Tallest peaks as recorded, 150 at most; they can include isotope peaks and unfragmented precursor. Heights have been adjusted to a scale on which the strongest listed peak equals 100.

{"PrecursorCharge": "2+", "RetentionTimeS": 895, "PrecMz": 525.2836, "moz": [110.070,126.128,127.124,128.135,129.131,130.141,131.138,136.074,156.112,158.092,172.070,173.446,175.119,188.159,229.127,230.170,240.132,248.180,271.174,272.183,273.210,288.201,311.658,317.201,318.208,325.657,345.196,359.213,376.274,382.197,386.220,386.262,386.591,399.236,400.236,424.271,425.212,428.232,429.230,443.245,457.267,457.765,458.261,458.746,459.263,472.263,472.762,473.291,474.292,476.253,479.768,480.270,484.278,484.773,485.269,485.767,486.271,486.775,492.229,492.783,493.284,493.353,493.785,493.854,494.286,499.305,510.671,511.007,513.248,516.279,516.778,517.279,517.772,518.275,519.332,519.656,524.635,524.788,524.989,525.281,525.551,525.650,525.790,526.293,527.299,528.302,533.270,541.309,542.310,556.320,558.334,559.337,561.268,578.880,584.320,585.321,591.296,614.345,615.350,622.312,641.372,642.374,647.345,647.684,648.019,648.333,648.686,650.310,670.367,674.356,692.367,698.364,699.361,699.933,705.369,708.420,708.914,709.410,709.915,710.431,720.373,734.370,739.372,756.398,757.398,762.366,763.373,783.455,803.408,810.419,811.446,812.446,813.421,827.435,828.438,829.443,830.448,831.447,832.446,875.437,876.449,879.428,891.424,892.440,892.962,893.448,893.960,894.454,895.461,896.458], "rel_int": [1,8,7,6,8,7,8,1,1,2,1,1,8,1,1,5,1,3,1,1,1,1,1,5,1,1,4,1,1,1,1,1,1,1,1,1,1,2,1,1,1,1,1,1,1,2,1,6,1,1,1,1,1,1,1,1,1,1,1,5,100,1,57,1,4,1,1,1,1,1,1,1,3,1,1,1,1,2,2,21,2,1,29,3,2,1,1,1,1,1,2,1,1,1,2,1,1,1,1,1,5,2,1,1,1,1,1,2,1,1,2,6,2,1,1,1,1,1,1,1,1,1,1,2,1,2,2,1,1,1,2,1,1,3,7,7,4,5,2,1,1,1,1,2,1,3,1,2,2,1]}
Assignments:
- 126.128: tag reporter
- 127.124: tag reporter
- 128.135: tag reporter
- 129.131: tag reporter
- 130.141: tag reporter
- 131.138: tag reporter
- 158.092: y1-NH3
- 175.119: y1
- 230.170: intact tag
- 271.174: y2-NH3
- 288.201: y2
- 317.201: a1
- 318.208: a1 isotope
- 345.196: b1
- 428.232: b2-CH4SO
- 459.263: y4
- 492.229: b2
- 493.284: parent-CH4SO++
- 493.785: parent-CH4SO++ isotope
- 494.286: parent-CH4SO++ 2nd isotope
- 516.279: parent-H2O++
- 516.778: parent-H2O++ isotope
- 517.279: parent-H2O++ 2nd isotope
- 525.281: parent++
- 527.299: b3-CH4SO
- 528.302: b3-CH4SO isotope
- 541.309: y5-NH3
- 558.334: y5
- 559.337: y5 isotope
- 584.320: b4-CH4SO
- 585.321: b4-CH4SO isotope
- 591.296: b3
- 641.372: y6-CH4SO
- 642.374: y6-CH4SO isotope
- 698.364: b5-CH4SO
- 699.361: b5-CH4SO isotope
- 705.369: y6
- 734.370: a5
- 762.366: b5
- 763.373: b5 isotope
- 811.446: b6-CH4SO
- 812.446: b6-CH4SO isotope
- 875.437: b6
Peptide: [+229.1629]-DM[+15.9949]VGNLR, 0.90
Mods: a TMT 6/10/11-plex tag on the N-terminus and oxidation on M2 | Molecular formula: C40[13C]4H77N12[15N]O14S | Intensity explained: 64% | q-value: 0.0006 | Measured neutral mass: 1048.553 Da | Residues the ladder does not order: G4-N5

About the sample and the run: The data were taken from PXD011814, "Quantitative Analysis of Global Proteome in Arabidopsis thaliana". The sample under study is from Arabidopsis thaliana. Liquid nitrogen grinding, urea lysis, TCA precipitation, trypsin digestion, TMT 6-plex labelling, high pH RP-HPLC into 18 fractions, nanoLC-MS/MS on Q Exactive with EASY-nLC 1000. Sample details: material: seedling. Cleaved with trypsin. Which instrument and fragmentation? Q Exactive and HCD.